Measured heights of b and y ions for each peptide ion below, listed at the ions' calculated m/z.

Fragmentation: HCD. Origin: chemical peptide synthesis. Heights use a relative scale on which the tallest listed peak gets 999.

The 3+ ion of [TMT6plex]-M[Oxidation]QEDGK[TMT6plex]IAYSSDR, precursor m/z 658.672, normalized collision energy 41
175.119 999 y1
290.146 40 y2
377.178 30 y3
464.210 110 y4
505.264 20 b2
582.310 50 b6++
584.830 30 y8++
613.341 709 y9++
627.273 90 y5
638.852 20 b7++
670.854 90 y10++
674.371 30 b8++
698.310 160 y6
735.375 60 y11++
749.334 30 b4
799.405 150 y12++
811.394 120 y7
842.934 10 b11++
900.448 30 b12++
1225.674 20 y9
1340.701 10 y10

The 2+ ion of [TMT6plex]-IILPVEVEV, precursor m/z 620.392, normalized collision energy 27
118.086 20 y1
247.129 130 y2
343.254 20 b1
346.197 70 y3
456.338 40 b2
475.240 10 y4
569.422 410 b3
765.544 300 b5
894.586 999 b6
993.655 350 b7
1122.697 20 b8

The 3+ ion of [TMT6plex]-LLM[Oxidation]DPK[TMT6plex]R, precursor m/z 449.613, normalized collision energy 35
175.119 130 y1
315.218 999 y3++
343.254 70 b1
456.338 70 b2
718.401 50 b4

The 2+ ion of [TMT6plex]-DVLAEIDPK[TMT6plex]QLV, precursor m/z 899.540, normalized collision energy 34
345.197 270 b1
444.266 280 b2
557.350 250 b3
628.387 190 b4
716.487 30 y4
720.429 120 b9++
757.429 250 b5
784.458 220 b10++
813.540 999 y5
841.000 150 b11++
870.513 100 b6
928.567 90 y6
985.540 689 b7
1041.651 60 y7
1170.693 60 y8
1241.730 80 y9
1354.814 50 y10
1453.883 20 y11

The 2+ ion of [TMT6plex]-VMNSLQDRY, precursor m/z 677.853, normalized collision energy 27
329.239 333 b1
338.182 999 y2
587.316 666 b8++
774.438 333 b5
1017.524 999 b7
1026.467 666 y8

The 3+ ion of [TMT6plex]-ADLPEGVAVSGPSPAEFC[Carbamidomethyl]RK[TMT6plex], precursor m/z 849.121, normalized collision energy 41
301.207 100 b1
376.276 140 y1
416.234 999 b2
420.242 50 y4++
529.318 450 b3
532.377 20 y2
568.808 60 y7++
626.371 20 b4
660.850 40 y9++
689.361 40 y10++
692.407 10 y3
732.877 40 y11++
755.414 90 b5
782.411 20 y12++
812.435 340 b6
817.930 30 y13++
839.476 40 y4
911.504 110 b7
982.541 100 b8
1009.022 20 y17++
1039.556 10 y6
1081.609 20 b9
1136.608 50 y7
1223.640 20 y8
1225.663 10 b11
1320.693 30 y9
1377.715 30 y10
1464.747 60 y11